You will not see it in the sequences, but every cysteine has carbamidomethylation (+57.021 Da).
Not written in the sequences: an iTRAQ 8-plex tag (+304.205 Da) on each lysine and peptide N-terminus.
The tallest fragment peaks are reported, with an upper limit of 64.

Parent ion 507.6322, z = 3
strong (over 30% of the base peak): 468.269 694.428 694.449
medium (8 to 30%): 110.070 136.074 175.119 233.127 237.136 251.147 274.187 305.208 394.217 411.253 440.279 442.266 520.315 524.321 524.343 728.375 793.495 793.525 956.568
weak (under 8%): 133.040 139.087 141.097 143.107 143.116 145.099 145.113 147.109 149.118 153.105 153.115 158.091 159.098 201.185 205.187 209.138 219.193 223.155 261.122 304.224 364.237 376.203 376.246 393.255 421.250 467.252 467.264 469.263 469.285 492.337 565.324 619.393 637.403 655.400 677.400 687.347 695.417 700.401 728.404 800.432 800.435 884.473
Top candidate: YPYVGILHVR
Confidence: 0.99
Molecular formula: C66[13C]7H113N18[15N]O16
Precursor mass error: -4.6 ppm
Share of listed intensity explained: 60%
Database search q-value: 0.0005
Species: Felis catus
Measured neutral mass: 1519.875 Da
Peak labels:
* 175.119 = y1
* 274.187 = y2
* 411.253 = y3
* 524.321 = y4
* 637.403 = y5
* 694.428 = y6
* 793.495 = y7
* 956.568 = y8
* 468.269 = b1
* 565.324 = b2
* 728.404 = b3
* 884.473 = b5
* 158.091 = y1-NH3
* 394.217 = y3-NH3
* 677.400 = y6-NH3
* 440.279 = a1
* 700.401 = a3
* 223.155 = int(LH-CO)
* 233.127 = int(PY-CO)
* 251.147 = int(LH)
* 261.122 = int(PY)
* 421.250 = int(GILH)
* 110.070 = H immonium
* 136.074 = Y immonium
* 305.208 = tag ion

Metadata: The sample comes from Felis catus. Sample details: time: 7 days post-infection. Peptides were produced with trypsin as the protease. MS instrument: TripleTOF 5600.